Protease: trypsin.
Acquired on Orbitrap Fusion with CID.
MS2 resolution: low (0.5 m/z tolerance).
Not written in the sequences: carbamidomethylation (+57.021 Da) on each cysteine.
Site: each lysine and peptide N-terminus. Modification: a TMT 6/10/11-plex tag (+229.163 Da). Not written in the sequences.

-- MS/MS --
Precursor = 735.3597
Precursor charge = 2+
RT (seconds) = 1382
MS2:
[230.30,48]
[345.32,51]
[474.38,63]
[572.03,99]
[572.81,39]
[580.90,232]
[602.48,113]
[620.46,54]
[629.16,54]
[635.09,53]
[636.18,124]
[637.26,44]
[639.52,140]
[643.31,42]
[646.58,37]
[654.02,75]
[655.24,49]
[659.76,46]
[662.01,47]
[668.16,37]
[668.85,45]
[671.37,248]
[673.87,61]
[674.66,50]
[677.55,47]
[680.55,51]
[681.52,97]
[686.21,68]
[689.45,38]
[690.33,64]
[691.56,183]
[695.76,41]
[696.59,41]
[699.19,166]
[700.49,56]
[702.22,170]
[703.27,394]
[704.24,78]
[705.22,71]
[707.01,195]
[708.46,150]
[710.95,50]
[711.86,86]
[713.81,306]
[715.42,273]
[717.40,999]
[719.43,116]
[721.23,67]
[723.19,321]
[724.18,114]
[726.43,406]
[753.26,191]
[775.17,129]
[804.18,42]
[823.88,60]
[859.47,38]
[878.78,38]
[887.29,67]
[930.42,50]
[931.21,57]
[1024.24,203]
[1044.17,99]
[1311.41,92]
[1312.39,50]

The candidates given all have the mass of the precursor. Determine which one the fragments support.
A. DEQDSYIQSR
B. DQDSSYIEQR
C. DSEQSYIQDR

Answer: A

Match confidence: high, 85%
Peak labels: y(6) (753.26), b(1) (345.32), b(2) (474.38), b(3) (602.48), b(4) (717.40), b(4)-H2O (699.19), b(4)-NH3 (700.49), a(4) (689.45), precursor-H2O^2+ (726.43)